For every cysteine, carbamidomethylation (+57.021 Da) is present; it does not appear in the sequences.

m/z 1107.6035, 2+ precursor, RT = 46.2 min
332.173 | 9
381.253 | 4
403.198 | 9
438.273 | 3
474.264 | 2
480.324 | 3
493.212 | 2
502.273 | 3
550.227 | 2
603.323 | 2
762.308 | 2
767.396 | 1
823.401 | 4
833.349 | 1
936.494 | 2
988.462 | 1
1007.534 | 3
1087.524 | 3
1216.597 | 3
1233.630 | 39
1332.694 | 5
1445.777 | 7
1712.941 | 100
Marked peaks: y5 (603.32), y7 +GY (823.40), y8 +L (936.49), y9 +A (1007.53), y11 +PE (1233.63), y12 +V (1332.69), y13 +L (1445.78), y16 +PGI (1712.94), b4 (403.20), b5 +V (502.27), y11-NH3 (1216.60), b5-CH4SO (438.27)
Best hit: AM[Oxidation]LAVPGILVPEALGYGNWVK (good)
Precursor mass error: +0.3 ppm
Matched intensity: 86%
Cleavages seen: 9 of 20
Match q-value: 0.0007
Source protein: Chlorophyll a-b binding protein 6, chloroplastic (LHCA1, Q01667)
Observed mass: 2213.192 Da
Cleavage: one end was not made by the enzyme

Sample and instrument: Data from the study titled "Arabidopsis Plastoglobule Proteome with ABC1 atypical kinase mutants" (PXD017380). Sample species: Arabidopsis thaliana. The sample: strain: Col-0; time: 2.5 weeks growth; medium: soil, 16 hour photoperiod. Protease used: trypsin. Tandem mass spectra were obtained on Q Exactive.